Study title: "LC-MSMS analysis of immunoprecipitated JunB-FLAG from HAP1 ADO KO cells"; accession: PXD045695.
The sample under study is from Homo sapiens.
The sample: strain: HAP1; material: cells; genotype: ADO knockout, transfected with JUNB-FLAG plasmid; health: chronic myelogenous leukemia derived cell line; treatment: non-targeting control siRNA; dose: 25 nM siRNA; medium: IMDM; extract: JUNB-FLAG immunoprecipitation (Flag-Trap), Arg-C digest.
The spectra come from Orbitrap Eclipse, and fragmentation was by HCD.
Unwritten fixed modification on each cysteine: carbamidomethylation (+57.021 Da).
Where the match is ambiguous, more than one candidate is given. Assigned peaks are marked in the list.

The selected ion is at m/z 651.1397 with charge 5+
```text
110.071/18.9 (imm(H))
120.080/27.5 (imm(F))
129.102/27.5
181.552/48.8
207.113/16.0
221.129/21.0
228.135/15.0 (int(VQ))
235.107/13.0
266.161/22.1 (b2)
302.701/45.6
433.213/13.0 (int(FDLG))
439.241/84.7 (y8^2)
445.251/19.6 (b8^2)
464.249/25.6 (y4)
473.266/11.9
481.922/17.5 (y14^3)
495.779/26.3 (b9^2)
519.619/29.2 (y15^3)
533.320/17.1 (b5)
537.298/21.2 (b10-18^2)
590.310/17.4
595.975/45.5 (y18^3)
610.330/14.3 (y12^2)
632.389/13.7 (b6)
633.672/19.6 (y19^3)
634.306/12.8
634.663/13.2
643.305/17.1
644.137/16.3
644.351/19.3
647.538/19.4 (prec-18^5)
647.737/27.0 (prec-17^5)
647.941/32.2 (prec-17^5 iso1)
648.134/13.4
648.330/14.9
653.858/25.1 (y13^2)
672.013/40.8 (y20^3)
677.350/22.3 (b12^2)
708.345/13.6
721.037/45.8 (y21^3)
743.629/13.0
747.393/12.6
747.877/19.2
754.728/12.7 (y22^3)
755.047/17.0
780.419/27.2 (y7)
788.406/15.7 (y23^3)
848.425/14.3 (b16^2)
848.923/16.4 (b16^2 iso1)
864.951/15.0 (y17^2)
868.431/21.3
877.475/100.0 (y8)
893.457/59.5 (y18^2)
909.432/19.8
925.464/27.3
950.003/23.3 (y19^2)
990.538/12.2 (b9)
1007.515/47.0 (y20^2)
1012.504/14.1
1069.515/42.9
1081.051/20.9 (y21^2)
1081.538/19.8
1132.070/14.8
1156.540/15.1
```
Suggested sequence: HKPGIVQETTFDLGGDIHSGTALPTSKSTTR
Conf.: 99%
Modifications: none
Explained intensity: 64%
Bond coverage: 17 of 30
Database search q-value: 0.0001
Stretches of unproven order: H1-K2, P3-I5, Q7-E8, G15-D16, G20-L23, T25-K27, S28-R31